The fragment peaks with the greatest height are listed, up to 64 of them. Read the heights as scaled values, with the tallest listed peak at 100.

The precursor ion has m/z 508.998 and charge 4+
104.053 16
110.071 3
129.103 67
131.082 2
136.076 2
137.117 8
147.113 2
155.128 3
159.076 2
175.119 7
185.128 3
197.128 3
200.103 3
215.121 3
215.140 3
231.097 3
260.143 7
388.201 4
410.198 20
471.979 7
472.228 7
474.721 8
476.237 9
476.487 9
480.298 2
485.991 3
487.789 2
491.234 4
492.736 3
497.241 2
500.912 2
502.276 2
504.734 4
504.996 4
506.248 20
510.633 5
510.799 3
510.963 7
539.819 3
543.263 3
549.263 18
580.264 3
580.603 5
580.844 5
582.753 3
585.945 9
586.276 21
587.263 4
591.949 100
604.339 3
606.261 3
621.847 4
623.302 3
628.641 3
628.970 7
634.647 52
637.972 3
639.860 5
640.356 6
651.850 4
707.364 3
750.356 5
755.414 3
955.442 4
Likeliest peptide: MKQEPVRSEEGRDMANR
Match confidence: almost certain
PTMs: none
Monoisotopic mass: 2031.9578 Da
Explained intensity: 52%
Backbone bonds with an ion: 9 of 16
Protein match: Rho-related GTP-binding protein RhoC (RHOC, P08134)
Measured neutral mass: 2031.963 Da
Identified fragments: 591.949 -> y15 3+, 634.647 -> y16 3+, 506.248 -> y13 3+, 410.198 -> y7 2+, 549.263 -> y14 3+, 104.053 -> imm(M), 476.237 -> y16 4+, 476.487 -> y16 4+ 13C, 474.721 -> y8 2+, 175.119 -> y1, 260.143 -> b2, 750.356 -> y13-NH3 2+, 388.201 -> b3, 197.128 -> int(PV), 606.261 -> y5, 582.753 -> y10 2+

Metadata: Species: Homo sapiens. Conditions of this sample: material: prostate tissue, FFPE radical prostatectomy; extract: whole cell protein extract, FASP digest; method: super-SILAC spike-in, SAX fractionation, Q Exactive. Cleaved with trypsin. The data were collected using HCD fragmentation.